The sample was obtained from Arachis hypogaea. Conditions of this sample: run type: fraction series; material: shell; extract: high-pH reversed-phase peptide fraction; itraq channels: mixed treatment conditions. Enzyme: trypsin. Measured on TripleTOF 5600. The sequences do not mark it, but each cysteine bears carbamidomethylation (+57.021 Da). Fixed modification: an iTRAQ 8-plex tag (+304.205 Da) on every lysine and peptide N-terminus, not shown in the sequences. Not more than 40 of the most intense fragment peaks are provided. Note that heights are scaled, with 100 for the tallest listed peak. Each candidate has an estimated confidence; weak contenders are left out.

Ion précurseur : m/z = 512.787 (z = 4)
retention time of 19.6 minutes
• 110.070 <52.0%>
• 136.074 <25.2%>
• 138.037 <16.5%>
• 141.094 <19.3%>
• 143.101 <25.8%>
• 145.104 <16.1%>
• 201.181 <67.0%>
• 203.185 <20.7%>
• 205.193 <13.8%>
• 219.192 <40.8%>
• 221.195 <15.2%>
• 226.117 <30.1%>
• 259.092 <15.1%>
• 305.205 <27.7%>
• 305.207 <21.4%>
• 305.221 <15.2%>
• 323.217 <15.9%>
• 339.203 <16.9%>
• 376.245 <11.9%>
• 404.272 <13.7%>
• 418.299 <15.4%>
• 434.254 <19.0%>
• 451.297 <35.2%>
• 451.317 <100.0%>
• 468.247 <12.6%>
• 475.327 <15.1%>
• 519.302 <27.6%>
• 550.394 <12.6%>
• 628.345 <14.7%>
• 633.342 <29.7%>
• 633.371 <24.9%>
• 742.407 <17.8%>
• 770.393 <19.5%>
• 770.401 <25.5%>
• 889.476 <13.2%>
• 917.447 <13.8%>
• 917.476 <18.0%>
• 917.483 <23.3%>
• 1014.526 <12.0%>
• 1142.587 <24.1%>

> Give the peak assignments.
451.32 is y1 +K; 550.39 is y2 +V; 519.30 is b2 +VD; 633.34 is b3 +N; 770.40 is b4 +H; 917.48 is b5 +F; 1014.53 is b6 +P; 1142.59 is b7 +Q; 628.35 is b8++ +L; 889.48 is a5; 339.20 is int. PQL; 468.25 is int. PQLE; 110.07 is Imm-H

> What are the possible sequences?
VDNHFPQLENVK 0.99

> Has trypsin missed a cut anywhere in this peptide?
There are none.

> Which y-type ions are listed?
y1 and y2.